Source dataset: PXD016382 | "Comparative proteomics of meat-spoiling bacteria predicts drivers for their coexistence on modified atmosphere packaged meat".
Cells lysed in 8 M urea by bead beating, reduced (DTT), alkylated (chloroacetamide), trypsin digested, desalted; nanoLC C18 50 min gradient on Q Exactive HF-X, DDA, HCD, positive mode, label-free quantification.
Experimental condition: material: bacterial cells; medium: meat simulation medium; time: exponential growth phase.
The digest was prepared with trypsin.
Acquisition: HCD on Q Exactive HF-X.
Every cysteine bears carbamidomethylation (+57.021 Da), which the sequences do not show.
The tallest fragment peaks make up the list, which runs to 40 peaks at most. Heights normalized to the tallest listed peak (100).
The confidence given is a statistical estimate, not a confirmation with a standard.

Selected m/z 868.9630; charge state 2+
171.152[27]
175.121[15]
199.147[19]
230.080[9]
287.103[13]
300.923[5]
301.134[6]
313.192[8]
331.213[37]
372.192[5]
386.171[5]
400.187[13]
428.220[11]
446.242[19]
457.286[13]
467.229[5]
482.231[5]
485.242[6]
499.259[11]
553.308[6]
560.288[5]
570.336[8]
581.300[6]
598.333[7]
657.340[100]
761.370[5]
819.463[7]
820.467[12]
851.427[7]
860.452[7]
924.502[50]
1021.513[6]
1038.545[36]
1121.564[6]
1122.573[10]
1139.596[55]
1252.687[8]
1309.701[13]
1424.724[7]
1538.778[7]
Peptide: VVNDGLTNGPLPNN[Deamidated]GVR (confidence 0.99)
Modifications: deamidation on N14
Error: +15.0 ppm
From protein: N-acetylmuramoyl-L-alanine amidase (CKN69_09625, A0A7Z8G456)
Protein positions: 369-385
Species: Carnobacterium divergens
Annotated peaks:
171.152: a2
175.121: y1
199.147: b2
230.080: internal ND
287.103: internal NDG
313.192: b3
331.213: y3
386.171: internal VNDG
400.187: internal NDGL
428.220: b4
446.242: y4
467.229: b5-18
485.242: b5
560.288: y5
570.336: a6
581.300: b6-17
598.333: b6
657.340: y6
860.452: precursor-17(2+)
924.502: y9
1021.513: y10-17
1038.545: y10
1122.573: y11-17
1139.596: y11
1252.687: y12
1309.701: y13
1424.724: y14
1538.778: y15